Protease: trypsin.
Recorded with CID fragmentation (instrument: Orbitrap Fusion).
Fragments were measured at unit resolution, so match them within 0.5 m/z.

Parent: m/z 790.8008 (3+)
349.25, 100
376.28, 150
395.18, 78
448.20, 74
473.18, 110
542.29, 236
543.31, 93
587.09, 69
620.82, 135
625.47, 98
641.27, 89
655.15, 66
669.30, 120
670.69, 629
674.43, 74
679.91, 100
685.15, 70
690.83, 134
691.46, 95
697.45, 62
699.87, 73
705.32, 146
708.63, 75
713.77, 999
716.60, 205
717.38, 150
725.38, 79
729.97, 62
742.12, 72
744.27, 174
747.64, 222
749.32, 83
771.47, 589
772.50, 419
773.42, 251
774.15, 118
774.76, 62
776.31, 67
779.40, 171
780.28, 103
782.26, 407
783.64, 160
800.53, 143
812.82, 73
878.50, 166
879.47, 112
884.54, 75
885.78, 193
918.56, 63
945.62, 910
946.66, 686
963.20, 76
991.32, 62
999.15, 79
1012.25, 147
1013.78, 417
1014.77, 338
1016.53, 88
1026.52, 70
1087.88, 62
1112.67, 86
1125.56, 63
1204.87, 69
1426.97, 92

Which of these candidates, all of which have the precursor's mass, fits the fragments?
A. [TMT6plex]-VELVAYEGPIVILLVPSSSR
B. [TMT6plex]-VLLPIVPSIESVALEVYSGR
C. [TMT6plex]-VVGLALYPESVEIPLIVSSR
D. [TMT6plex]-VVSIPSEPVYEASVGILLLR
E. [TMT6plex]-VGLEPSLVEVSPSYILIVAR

Option C. b and y ion matches: 4 for A, 2 for B, 11 for C, 4 for D and 3 for E.

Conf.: 0.99
Assigned peaks: y13^2 (713.77); b7 (945.62); b7+i (946.66); b11-H2O^2 (670.69); y7 (771.47); y9 (1013.78); b6 (782.26); y9+i (1014.77); b12^2 (744.27); b13^2 (800.53); b10-H2O^2 (620.82); b5 (669.30); y3 (349.25); y10 (1112.67); y18-H2O^2 (963.20); y8 (884.54); y4 (448.20); y6 (674.43)